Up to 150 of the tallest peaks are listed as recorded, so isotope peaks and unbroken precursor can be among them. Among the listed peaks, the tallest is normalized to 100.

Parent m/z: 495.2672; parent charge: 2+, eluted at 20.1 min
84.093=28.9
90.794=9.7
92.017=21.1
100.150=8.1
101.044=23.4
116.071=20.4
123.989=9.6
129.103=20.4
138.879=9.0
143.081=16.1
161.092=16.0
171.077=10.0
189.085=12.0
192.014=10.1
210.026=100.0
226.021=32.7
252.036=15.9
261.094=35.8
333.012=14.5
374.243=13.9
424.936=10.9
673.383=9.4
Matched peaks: 374.243 (y3 +LNK), 673.383 (y6 +EAV), 189.085 (b2 +ST), 129.103 (y1-18), 171.077 (b2-18), 161.092 (a2)
Potential peptides:
1. STQEAVLNK, probability 0.90
Mods: none; Molecular formula: C41H72N12O16; Calculated mass: 988.5189 Da; Cleavages seen: 3 of 8; From protein: Oligopeptide-binding protein AliB (aliB, P0A4G0); Residues: 326-334; Taxon: Streptococcus pneumoniae; Neutral mass: 988.520 Da; Order taken from the database: S1-T2, E4-V6, L7-K9

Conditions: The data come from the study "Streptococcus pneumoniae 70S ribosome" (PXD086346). Sample: Streptococcus pneumoniae TIGR4. The sample: strain: TIGR4; material: purified 70S ribosome; extract: in-gel trypsin digest, three gel slices. Digested with trypsin. Note that the instrument was Q Exactive HF.